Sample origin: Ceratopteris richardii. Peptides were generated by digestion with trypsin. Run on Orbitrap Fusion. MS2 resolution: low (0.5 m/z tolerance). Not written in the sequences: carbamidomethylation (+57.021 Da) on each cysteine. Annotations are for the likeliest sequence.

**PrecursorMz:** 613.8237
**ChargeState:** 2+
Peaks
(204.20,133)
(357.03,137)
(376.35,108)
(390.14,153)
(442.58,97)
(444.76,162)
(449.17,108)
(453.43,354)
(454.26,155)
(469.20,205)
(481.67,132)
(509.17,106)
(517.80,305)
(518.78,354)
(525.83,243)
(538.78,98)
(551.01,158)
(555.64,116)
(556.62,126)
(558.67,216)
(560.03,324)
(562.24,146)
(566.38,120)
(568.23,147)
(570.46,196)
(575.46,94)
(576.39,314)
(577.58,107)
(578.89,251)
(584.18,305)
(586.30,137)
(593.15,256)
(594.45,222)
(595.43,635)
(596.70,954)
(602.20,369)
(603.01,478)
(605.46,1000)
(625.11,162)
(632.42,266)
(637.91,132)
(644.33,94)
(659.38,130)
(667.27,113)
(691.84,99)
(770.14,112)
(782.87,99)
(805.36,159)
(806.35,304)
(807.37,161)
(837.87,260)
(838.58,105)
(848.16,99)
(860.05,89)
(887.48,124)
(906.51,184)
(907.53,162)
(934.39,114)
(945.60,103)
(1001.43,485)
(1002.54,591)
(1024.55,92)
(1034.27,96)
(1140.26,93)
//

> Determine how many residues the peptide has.
Residue count: 13.

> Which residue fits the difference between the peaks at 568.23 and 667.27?
With a residue mass of 99.07, valine (V) matches the gap of 99.04.

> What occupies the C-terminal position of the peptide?
Lysine, symbol K.

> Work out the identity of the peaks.
1001.43	y11
560.03	y6
469.20	b5
390.14	y4
568.23	b6
204.20	y2
659.38	y7
887.48	y9
667.27	b7

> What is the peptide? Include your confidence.
PQGGEVVAVGEGK (confidence 99%)

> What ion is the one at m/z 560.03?
The signal at m/z 560.03 is annotated y6: the last 6 residues (AVGEGK), charge 1+.

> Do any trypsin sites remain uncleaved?
No site was missed.